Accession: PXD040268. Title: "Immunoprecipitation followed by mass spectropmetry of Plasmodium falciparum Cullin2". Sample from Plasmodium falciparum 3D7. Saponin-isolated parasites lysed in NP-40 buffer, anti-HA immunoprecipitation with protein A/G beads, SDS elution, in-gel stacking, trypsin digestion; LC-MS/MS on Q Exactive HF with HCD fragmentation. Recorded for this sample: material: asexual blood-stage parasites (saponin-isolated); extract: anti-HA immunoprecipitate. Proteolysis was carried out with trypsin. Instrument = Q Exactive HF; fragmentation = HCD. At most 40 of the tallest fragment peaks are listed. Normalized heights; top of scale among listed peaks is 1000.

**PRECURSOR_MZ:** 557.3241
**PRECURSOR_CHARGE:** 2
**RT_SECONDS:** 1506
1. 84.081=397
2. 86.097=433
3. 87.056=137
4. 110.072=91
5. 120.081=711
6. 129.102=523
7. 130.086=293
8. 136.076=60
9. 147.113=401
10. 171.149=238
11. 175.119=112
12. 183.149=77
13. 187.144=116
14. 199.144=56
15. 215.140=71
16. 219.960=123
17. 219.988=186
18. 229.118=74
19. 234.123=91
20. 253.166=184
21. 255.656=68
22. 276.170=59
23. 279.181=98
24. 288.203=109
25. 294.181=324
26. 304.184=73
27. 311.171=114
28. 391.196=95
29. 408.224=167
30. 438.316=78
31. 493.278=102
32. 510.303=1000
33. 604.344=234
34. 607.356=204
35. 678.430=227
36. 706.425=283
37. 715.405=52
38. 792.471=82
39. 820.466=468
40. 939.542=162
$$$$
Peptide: (+26.02)-LRVDPVNFK (confidence 85%); or something else (confidence 15%)
Mass error: -0.5 ppm
Bond coverage: 5 of 8
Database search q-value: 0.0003
Protein: Hemoglobin subunit alpha (HBA, P01966)
Marked peaks: imm K-NH3 84.081, imm L/I 86.097, imm N 87.056, imm F 120.081, y1-H2O 129.102, y1-NH3 130.086, y1 147.113, b4 2+ 255.656, y2-H2O 276.170, b2-NH3 279.181, y2 294.181, b5 2+ 304.184, int. PVN 311.171, y3-NH3 391.196, y3 408.224, b4-NH3 493.278, b4 510.303, y5 604.344, b5 607.356, a6 678.430, b6 706.425, a7 792.471, b7 820.466